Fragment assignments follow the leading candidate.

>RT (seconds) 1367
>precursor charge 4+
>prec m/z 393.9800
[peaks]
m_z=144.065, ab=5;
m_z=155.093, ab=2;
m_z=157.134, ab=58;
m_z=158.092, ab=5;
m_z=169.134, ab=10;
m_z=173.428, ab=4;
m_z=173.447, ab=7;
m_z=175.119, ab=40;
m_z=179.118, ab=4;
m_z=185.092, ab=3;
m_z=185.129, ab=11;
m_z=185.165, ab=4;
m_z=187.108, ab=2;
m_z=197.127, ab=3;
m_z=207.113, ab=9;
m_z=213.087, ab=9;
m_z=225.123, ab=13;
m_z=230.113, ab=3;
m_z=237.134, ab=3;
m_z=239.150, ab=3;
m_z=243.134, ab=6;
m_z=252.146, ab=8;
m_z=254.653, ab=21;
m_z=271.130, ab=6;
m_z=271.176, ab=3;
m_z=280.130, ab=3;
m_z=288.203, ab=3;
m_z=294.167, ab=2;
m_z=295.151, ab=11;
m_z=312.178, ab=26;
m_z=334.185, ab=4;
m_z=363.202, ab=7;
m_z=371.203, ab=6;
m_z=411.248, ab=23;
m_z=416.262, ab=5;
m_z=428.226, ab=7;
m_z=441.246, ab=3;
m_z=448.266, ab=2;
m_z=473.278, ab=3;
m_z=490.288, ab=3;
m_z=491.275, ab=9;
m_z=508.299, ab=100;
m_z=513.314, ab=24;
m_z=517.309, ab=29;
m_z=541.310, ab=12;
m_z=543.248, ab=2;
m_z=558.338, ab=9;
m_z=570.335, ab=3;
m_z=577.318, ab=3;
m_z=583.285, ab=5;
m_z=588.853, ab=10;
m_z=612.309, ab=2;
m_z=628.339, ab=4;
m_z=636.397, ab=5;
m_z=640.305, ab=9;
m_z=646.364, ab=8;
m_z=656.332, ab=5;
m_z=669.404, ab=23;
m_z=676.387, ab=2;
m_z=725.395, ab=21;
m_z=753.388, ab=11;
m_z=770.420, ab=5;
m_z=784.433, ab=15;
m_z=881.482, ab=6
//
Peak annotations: 175.119 = y1 +R, 312.178 = y2 +H, 411.248 = y3 +V, 508.299 = y4 +P, 254.653 = y4^2, 636.397 = y5 +K, 588.853 = y10^2, 646.364 = y11^2 +D, 185.129 = b2 +AL, 158.092 = y1-NH3, 294.167 = y2-H2O, 295.151 = y2-NH3, 490.288 = y4-H2O, 491.275 = y4-NH3, 157.134 = a2, 169.134 = int PV-CO, 185.092 = int PD-CO, 197.127 = int PV, 213.087 = int PD, 237.134 = int VH, 334.185 = int PVH, 371.203 = int DVR, 428.226 = int VRDG, 583.285 = int PDVRD, 640.305 = int PDVRDG
Call: ALPDVRDGLKPVHR
Est. probability: 99%
Alternative assignments: none close
Mods: none
Calculated mass: 1571.8896 Da
Bond coverage: 8 of 13
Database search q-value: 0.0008
Species: Clostridioides difficile
Neutral mass: 1571.891 Da

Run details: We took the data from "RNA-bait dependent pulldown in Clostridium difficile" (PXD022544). Sample origin: Clostridioides difficile 630. Sample conditions: strain: 630; material: cell lysate; extract: RNA-bait pull-down eluate (streptavidin beads). The peptides result from digestion with trypsin. Mass spectrometer Orbitrap Fusion, fragmentation HCD.